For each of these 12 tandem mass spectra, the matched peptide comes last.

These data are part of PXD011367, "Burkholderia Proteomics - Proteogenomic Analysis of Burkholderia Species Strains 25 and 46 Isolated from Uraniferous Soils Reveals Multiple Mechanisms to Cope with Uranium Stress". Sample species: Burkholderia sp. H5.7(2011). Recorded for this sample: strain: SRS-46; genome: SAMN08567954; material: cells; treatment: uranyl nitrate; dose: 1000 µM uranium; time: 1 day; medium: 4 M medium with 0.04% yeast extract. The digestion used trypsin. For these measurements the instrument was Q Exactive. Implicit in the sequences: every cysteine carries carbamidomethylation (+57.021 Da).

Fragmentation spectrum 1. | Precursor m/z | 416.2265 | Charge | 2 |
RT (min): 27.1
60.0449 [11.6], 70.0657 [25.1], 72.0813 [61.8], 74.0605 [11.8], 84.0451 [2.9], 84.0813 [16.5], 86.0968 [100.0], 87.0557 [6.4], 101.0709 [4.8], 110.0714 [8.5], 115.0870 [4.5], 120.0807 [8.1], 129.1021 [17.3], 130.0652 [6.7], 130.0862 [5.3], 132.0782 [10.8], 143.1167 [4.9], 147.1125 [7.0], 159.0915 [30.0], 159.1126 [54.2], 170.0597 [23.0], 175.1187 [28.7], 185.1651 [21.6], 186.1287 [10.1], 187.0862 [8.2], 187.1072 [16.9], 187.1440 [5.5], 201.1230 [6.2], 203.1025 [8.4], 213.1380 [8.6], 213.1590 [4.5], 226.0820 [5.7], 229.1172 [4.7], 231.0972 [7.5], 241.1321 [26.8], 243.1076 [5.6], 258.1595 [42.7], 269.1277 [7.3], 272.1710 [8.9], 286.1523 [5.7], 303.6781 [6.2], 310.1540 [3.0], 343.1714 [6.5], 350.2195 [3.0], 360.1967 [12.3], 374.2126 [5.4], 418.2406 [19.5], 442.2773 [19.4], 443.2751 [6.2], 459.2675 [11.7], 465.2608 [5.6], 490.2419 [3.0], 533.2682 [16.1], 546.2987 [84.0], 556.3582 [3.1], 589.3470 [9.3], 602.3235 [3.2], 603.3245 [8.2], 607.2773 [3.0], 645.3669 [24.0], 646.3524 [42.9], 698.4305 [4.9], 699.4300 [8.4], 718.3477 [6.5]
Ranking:
  WVSVGQR (99%)
Chemical formula: C37H58N12O10; Observed mass: 830.438 Da; Order not fixed by the main ion series: G5-Q6
Explained peaks:
| m/z | ion |
|---|---|
| 175.1187 | y1 |
| 360.1967 | y3 |
| 459.2675 | y4 |
| 546.2987 | y5 |
| 645.3669 | y6 |
| 286.1523 | b2 |
| 343.1714 | y3-NH3 |
| 258.1595 | a2 |
| 60.0449 | immonium S |
| 72.0813 | immonium V |
| 84.0451 | immonium Q-NH3 |
| 101.0709 | immonium Q |
| 159.0915 | immonium W |

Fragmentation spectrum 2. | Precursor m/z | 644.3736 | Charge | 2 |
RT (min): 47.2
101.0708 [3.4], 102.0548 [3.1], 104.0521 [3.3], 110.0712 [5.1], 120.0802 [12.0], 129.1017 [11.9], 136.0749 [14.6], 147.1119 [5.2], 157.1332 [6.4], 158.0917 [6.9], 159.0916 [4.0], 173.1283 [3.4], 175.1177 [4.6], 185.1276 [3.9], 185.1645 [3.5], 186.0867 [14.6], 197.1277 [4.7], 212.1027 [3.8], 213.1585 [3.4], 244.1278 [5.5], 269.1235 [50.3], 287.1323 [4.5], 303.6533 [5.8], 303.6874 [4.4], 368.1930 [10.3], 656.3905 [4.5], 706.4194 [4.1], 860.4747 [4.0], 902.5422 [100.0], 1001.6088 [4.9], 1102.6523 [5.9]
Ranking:
  NATVPVFLLASR (90%)
Chemical formula: C59H98N16O16; Observed mass: 1286.733 Da; Order not fixed by the main ion series: N1-A2, P5-V6, F7-S11
Explained peaks:
| m/z | ion |
|---|---|
| 175.1177 | y1 |
| 706.4194 | y6 |
| 902.5422 | y8 |
| 1001.6088 | y9 |
| 1102.6523 | y10 |
| 186.0867 | b2 |
| 287.1323 | b3 |
| 269.1235 | b3-H2O |
| 368.1930 | b4-H2O |
| 158.0917 | a2 |
| 157.1332 | LA-CO internal |
| 185.1276 | LA internal |
| 197.1277 | VP internal |
| 120.0802 | immonium F |

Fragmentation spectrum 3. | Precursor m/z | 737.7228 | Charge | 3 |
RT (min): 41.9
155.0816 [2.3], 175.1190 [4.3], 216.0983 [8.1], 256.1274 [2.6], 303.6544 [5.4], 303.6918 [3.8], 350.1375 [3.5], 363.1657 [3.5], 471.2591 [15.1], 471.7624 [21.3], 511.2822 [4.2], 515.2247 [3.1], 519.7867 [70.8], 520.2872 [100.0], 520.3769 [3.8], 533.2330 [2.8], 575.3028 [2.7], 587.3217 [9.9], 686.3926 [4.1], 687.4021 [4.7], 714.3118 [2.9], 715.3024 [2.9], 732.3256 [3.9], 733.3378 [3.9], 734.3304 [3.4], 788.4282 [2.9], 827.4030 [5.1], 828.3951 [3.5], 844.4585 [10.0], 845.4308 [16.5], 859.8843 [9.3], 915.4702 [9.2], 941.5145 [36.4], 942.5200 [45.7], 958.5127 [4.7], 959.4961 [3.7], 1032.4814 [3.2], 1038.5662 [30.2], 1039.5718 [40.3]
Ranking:
  GGGPTYQAILSQPPGTVNGQIR (90%)
Chemical formula: C96H155N29O31; Observed mass: 2210.147 Da; Order not fixed by the main ion series: G1-Y6, Q7-A8, S11-Q12, G15-T16, N18-I21
Explained peaks:
| m/z | ion |
|---|---|
| 175.1190 | y1 |
| 587.3217 | y5 |
| 686.3926 | y6 |
| 844.4585 | y8 |
| 941.5145 | y9 |
| 471.2591 | y9^2 |
| 1038.5662 | y10 |
| 519.7867 | y10^2 |
| 533.2330 | b6 |
| 732.3256 | b8 |
| 958.5127 | b10 |
| 511.2822 | y10-NH3^2 |
| 575.3028 | y11-NH3^2 |
| 515.2247 | b6-H2O |
| 714.3118 | b8-H2O |
| 715.3024 | b8-NH3 |
| 827.4030 | b9-H2O |
| 828.3951 | b9-NH3 |
| 155.0816 | GP internal |
| 216.0983 | SQ internal |
| 256.1274 | GPT internal |
| 363.1657 | YQA internal |

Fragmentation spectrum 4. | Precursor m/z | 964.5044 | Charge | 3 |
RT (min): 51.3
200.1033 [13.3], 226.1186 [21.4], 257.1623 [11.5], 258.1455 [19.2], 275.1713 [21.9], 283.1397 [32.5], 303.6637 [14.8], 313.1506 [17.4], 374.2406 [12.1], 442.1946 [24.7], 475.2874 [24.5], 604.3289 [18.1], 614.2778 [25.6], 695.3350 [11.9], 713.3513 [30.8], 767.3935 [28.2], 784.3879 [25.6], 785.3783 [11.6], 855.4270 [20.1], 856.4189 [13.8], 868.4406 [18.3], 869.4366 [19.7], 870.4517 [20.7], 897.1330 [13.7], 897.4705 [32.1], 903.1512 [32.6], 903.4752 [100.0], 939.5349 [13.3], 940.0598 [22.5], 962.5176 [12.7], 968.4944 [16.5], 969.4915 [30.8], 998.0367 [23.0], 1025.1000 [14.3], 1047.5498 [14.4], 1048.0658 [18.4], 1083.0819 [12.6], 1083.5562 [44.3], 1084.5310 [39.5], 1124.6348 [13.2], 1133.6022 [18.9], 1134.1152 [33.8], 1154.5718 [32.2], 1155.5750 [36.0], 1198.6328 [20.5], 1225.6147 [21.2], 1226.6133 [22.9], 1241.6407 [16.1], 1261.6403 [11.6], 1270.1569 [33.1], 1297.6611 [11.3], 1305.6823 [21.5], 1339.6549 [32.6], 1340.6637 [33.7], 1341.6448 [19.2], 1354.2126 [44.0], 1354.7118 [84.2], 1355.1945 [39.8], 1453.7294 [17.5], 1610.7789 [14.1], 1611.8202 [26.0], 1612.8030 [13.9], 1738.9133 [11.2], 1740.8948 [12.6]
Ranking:
  NAPAGSETAVAALKSALNAANTTYETVQK (90%)
Chemical formula: C123H203N35O45; Observed mass: 2890.491 Da; Order not fixed by the main ion series: N1-P3, A4-L13, K14-L17, A20-N21, Q28-K29
Explained peaks:
| m/z | ion |
|---|---|
| 275.1713 | y2 |
| 374.2406 | y3 |
| 475.2874 | y4 |
| 604.3289 | y5 |
| 767.3935 | y6 |
| 868.4406 | y7 |
| 969.4915 | y8 |
| 1154.5718 | y10 |
| 1225.6147 | y11 |
| 1339.6549 | y12 |
| 1738.9133 | y16 |
| 870.4517 | y26^3 |
| 283.1397 | b3 |
| 257.1623 | y2-H2O |
| 258.1455 | y2-NH3 |
| 226.1186 | PAG internal |
| 313.1506 | PAGS internal |
| 442.1946 | PAGSE internal |
| 869.4366 | y7 iso1 |
| 1155.5750 | y10 iso1 |
| 1226.6133 | y11 iso1 |
| 1340.6637 | y12 iso1 |

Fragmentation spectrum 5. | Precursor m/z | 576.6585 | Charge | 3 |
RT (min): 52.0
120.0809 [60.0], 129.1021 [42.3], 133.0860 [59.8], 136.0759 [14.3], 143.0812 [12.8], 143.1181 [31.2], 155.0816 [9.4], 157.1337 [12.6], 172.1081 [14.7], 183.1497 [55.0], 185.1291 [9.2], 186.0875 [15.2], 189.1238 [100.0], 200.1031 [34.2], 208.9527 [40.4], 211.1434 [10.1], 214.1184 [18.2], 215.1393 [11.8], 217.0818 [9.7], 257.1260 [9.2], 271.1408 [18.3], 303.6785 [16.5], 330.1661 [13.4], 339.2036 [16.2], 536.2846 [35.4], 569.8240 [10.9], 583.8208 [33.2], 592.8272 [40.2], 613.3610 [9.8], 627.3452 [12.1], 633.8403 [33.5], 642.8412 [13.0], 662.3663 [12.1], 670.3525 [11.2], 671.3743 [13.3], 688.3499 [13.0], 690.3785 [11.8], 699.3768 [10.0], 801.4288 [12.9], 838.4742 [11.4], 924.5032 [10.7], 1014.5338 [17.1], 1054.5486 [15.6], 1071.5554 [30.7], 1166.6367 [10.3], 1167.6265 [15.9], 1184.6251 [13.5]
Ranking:
  QAAITKELSEIVGGAAAV (90%)
Chemical formula: C75H130N20O26; Observed mass: 1726.954 Da; Order not fixed by the main ion series: Q1-A2, I4-K6, E7-E10, V12-G14, A17-V18
Explained peaks:
| m/z | ion |
|---|---|
| 189.1238 | y2 |
| 200.1031 | b2 |
| 271.1408 | b3 |
| 613.3610 | b6 |
| 1071.5554 | b10 |
| 536.2846 | b10^2 |
| 592.8272 | b11^2 |
| 699.3768 | b14^2 |
| 838.4742 | b8-NH3 |
| 924.5032 | b9-H2O |
| 1054.5486 | b10-NH3 |
| 1166.6367 | b11-H2O |
| 1167.6265 | b11-NH3 |
| 583.8208 | b11-H2O^2 |
| 633.8403 | b12-NH3^2 |
| 662.3663 | b13-NH3^2 |
| 690.3785 | b14-H2O^2 |
| 172.1081 | a2 |
| 143.0812 | AA internal |
| 157.1337 | AI-CO internal |
| 185.1291 | AI internal |
| 186.0875 | GGA internal |
| 214.1184 | VGG internal |
| 215.1393 | IT internal |
| 217.0818 | SE internal |
| 330.1661 | ELS internal |

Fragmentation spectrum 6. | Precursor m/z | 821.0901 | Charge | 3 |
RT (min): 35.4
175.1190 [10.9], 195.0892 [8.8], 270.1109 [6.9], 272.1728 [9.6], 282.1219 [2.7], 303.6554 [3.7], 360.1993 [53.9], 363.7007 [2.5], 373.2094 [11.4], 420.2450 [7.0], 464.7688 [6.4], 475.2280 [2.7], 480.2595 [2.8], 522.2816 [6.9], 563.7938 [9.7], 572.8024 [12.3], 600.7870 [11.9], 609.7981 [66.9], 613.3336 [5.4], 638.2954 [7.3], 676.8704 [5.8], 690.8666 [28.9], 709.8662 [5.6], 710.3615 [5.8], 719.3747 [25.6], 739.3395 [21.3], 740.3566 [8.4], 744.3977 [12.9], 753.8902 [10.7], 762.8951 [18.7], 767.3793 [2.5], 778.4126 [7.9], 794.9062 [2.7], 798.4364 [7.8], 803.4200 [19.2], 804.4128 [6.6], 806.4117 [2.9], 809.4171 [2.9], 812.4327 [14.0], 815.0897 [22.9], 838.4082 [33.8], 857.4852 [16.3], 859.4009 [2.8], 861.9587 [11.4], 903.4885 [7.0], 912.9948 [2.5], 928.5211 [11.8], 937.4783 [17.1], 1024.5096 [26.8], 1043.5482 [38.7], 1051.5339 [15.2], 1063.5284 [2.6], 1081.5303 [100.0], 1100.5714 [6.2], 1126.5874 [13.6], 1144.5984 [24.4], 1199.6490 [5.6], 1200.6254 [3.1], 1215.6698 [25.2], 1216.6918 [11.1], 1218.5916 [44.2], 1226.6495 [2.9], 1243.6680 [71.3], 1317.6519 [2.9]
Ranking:
  RLQGTSTIADTVHGSVVTYDGQR (99%)
Chemical formula: C103H169N33O37; Protein match: Lipopolysaccharide export system protein LptA (lptA, A0A0J5WN96); Observed mass: 2460.248 Da; Order not fixed by the main ion series: R1-T7, G21-Q22
Explained peaks:
| m/z | ion |
|---|---|
| 175.1190 | y1 |
| 360.1993 | y3 |
| 475.2280 | y4 |
| 638.2954 | y5 |
| 739.3395 | y6 |
| 838.4082 | y7 |
| 937.4783 | y8 |
| 1024.5096 | y9 |
| 1081.5303 | y10 |
| 1218.5916 | y11 |
| 609.7981 | y11^2 |
| 1317.6519 | y12 |
| 767.3793 | y14^2 |
| 744.3977 | b7 |
| 857.4852 | b8 |
| 928.5211 | b9 |
| 464.7688 | b9^2 |
| 1043.5482 | b10 |
| 522.2816 | b10^2 |
| 1144.5984 | b11 |
| 572.8024 | b11^2 |
| 1243.6680 | b12 |
| 690.8666 | b13^2 |
| 719.3747 | b14^2 |
| 762.8951 | b15^2 |
| 812.4327 | b16^2 |
| 861.9587 | b17^2 |
| 1051.5339 | b20^2 |
| 1063.5284 | y10-H2O |
| 600.7870 | y11-H2O^2 |
| 363.7007 | b7-H2O^2 |
| 420.2450 | b8-H2O^2 |
| 1126.5874 | b11-H2O |
| 563.7938 | b11-H2O^2 |
| 1226.6495 | b12-NH3 |
| 613.3336 | b12-H2O^2 |
| 753.8902 | b15-H2O^2 |
| 803.4200 | b16-H2O^2 |
| 903.4885 | b18-H2O^2 |
| 1215.6698 | a12 |
| 815.0897 | parent-H2O^3 |
| 195.0892 | HG internal |
| 282.1219 | HGS internal |
| 373.2094 | STIA internal |

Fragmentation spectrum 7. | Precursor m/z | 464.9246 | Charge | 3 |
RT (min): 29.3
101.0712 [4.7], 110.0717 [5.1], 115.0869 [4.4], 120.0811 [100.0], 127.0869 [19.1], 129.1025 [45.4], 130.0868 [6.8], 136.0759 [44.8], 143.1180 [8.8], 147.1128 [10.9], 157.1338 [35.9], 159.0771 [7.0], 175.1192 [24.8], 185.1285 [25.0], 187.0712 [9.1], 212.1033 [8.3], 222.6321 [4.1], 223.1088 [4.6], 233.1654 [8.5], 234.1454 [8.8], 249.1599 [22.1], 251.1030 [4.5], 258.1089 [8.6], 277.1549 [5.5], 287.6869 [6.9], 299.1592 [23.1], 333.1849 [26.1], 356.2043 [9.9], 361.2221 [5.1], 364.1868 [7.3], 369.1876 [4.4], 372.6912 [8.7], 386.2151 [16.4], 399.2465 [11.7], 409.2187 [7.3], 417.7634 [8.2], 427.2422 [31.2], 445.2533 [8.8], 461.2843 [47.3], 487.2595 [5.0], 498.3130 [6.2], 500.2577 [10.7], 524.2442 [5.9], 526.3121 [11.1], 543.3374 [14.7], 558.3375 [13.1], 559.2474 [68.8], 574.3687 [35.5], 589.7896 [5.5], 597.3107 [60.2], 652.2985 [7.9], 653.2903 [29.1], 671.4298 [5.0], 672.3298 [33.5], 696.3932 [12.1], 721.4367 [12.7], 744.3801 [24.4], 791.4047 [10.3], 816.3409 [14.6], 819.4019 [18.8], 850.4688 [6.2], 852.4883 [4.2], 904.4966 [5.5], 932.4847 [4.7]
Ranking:
  REGTDLFLKSAR (99%)
Chemical formula: C60H101N19O19; Observed mass: 1391.752 Da; Order not fixed by the main ion series: R1-D5, S10-A11
Explained peaks:
| m/z | ion |
|---|---|
| 175.1192 | y1 |
| 333.1849 | y3 |
| 461.2843 | y4 |
| 574.3687 | y5 |
| 287.6869 | y5^2 |
| 721.4367 | y6 |
| 361.2221 | y6^2 |
| 417.7634 | y7^2 |
| 559.2474 | b5 |
| 672.3298 | b6 |
| 819.4019 | b7 |
| 932.4847 | b8 |
| 222.6321 | y4-NH3^2 |
| 791.4047 | a7 |
| 120.0811 | immonium F |

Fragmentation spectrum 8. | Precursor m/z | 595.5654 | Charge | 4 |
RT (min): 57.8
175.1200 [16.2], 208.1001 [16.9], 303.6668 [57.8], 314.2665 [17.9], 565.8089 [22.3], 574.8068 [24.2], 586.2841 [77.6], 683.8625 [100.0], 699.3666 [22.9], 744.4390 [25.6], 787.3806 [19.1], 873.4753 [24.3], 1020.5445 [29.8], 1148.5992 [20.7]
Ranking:
  NKDDIINSIFAQFEQAIEKR (90%)
Chemical formula: C105H167N29O34; Observed mass: 2378.232 Da; Order not fixed by the main ion series: N1-I5, N7-I9, F10-A11, Q15-K19
Explained peaks:
| m/z | ion |
|---|---|
| 175.1200 | y1 |
| 744.4390 | y6 |
| 873.4753 | y7 |
| 1020.5445 | y8 |
| 1148.5992 | y9 |
| 574.8068 | y9^2 |
| 683.8625 | y11^2 |
| 586.2841 | b5 |
| 699.3666 | b6 |
| 565.8089 | y9-H2O^2 |

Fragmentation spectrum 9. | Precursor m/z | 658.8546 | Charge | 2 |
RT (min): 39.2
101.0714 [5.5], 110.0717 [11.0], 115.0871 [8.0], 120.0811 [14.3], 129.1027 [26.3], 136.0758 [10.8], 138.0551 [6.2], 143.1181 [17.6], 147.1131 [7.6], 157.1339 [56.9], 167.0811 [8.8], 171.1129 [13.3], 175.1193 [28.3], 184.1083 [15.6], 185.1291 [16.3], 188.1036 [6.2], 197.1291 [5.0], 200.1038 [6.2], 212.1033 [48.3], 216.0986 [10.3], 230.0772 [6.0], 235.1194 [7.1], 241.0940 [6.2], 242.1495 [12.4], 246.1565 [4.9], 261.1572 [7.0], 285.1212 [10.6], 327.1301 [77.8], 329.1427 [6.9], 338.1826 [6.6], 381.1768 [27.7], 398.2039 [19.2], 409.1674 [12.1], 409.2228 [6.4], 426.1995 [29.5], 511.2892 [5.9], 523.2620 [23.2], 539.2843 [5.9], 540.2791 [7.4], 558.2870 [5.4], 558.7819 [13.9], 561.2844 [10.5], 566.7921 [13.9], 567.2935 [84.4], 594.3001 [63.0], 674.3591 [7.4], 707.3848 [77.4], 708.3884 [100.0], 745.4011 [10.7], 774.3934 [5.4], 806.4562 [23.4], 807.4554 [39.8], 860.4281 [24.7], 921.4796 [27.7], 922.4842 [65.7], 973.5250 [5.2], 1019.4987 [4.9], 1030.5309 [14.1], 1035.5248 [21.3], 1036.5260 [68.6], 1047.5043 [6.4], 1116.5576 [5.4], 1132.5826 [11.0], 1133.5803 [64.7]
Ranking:
  KGTGLDAIEWAR (90%)
Chemical formula: C58H93N17O18; Observed mass: 1315.695 Da; Order not fixed by the main ion series: K1-T3, G4-L5, E9-W10
Explained peaks:
| m/z | ion |
|---|---|
| 175.1193 | y1 |
| 246.1565 | y2 |
| 561.2844 | y4 |
| 674.3591 | y5 |
| 745.4011 | y6 |
| 860.4281 | y7 |
| 1030.5309 | y9 |

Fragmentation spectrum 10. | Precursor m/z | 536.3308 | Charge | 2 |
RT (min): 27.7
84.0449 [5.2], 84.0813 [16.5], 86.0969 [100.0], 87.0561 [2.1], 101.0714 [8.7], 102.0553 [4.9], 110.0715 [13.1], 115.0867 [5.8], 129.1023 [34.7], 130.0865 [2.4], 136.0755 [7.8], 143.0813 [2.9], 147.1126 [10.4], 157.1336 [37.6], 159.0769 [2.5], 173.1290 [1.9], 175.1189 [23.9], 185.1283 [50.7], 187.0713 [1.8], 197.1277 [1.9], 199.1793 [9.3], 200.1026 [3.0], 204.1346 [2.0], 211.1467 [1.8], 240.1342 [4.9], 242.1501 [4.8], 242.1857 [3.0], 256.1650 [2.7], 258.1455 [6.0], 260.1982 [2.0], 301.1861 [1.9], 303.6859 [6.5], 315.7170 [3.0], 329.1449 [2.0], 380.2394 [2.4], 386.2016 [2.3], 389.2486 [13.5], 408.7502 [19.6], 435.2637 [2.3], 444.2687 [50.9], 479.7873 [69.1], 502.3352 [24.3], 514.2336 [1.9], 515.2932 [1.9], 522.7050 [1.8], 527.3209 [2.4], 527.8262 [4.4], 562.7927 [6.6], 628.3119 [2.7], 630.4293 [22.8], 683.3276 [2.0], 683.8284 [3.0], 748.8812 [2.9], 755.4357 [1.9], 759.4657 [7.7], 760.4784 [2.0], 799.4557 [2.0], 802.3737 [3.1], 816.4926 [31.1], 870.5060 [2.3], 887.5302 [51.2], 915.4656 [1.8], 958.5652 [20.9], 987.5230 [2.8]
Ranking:
  IAAGEKLTLR (99%)
Chemical formula: C47H86N14O14; Observed mass: 1070.647 Da; Order not fixed by the main ion series: T8-L9
Explained peaks:
| m/z | ion |
|---|---|
| 175.1189 | y1 |
| 389.2486 | y3 |
| 502.3352 | y4 |
| 630.4293 | y5 |
| 315.7170 | y5^2 |
| 759.4657 | y6 |
| 380.2394 | y6^2 |
| 816.4926 | y7 |
| 408.7502 | y7^2 |
| 887.5302 | y8 |
| 444.2687 | y8^2 |
| 958.5652 | y9 |
| 479.7873 | y9^2 |
| 185.1283 | b2 |
| 256.1650 | b3 |
| 870.5060 | y8-NH3 |
| 435.2637 | y8-H2O^2 |
| 157.1336 | a2 |
| 527.3209 | parent-H2O^2 |
| 115.0867 | AA-CO internal |
| 143.0813 | AA internal |
| 159.0769 | GE-CO internal |
| 187.0713 | GE internal |
| 200.1026 | AAG internal |
| 240.1342 | EK-H2O internal |
| 242.1857 | KL internal |
| 258.1455 | EK internal |
| 329.1449 | AAGE internal |
| 386.2016 | AGEK internal |
| 84.0449 | immonium E-H2O |
| 84.0813 | immonium K-NH3 |
| 86.0969 | immonium L/I |
| 102.0553 | immonium E |

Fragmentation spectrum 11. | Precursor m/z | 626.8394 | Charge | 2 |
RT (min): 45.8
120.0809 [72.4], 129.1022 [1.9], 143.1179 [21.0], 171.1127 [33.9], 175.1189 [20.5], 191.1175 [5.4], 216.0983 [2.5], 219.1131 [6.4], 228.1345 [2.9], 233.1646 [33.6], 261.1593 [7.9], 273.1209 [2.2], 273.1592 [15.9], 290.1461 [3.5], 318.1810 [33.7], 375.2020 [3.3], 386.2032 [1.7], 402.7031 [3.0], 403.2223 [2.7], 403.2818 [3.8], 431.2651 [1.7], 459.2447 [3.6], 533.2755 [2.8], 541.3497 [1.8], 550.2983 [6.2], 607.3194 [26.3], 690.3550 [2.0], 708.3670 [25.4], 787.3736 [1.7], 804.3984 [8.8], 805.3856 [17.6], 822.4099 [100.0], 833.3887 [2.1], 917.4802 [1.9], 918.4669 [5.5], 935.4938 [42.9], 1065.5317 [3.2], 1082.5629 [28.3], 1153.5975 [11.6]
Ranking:
  VAFINTGFLDR (99%)
Chemical formula: C58H89N15O16; Observed mass: 1251.664 Da; Order not fixed by the main ion series: F8-L9
Explained peaks:
| m/z | ion |
|---|---|
| 175.1189 | y1 |
| 290.1461 | y2 |
| 550.2983 | y4 |
| 607.3194 | y5 |
| 708.3670 | y6 |
| 822.4099 | y7 |
| 935.4938 | y8 |
| 1082.5629 | y9 |
| 1153.5975 | y10 |
| 171.1127 | b2 |
| 318.1810 | b3 |
| 431.2651 | b4 |
| 273.1209 | y2-NH3 |
| 386.2032 | y3-NH3 |
| 533.2755 | y4-NH3 |
| 690.3550 | y6-H2O |
| 804.3984 | y7-H2O |
| 805.3856 | y7-NH3 |
| 402.7031 | y7-H2O^2 |
| 917.4802 | y8-H2O |
| 918.4669 | y8-NH3 |
| 459.2447 | y8-H2O^2 |
| 1065.5317 | y9-NH3 |
| 143.1179 | a2 |
| 191.1175 | AF-CO internal |
| 216.0983 | NT internal |
| 219.1131 | AF internal |
| 228.1345 | IN internal |
| 233.1646 | FI-CO internal |
| 261.1593 | FI internal |
| 375.2020 | FIN internal |
| 120.0809 | immonium F |

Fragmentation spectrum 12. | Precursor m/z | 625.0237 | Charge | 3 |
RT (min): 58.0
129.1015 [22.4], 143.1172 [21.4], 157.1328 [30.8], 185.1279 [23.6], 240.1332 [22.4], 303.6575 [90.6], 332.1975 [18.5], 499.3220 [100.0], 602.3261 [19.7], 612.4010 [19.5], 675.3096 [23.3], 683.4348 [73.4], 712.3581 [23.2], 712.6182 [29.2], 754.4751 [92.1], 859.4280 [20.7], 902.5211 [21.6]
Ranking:
  ALFAGAAGEALFAALPAALK (90%)
Chemical formula: C89H141N21O23; Observed mass: 1872.049 Da; Order not fixed by the main ion series: A1-L2, A4-A7, G8-A10, L11-F12, P16-K20
Explained peaks:
| m/z | ion |
|---|---|
| 499.3220 | y5 |
| 612.4010 | y6 |
| 683.4348 | y7 |
| 754.4751 | y8 |
| 185.1279 | b2 |
| 332.1975 | b3 |
| 602.3261 | b7 |
| 859.4280 | b10 |
| 129.1015 | y1-H2O |
| 157.1328 | a2 |
| 240.1332 | PAA internal |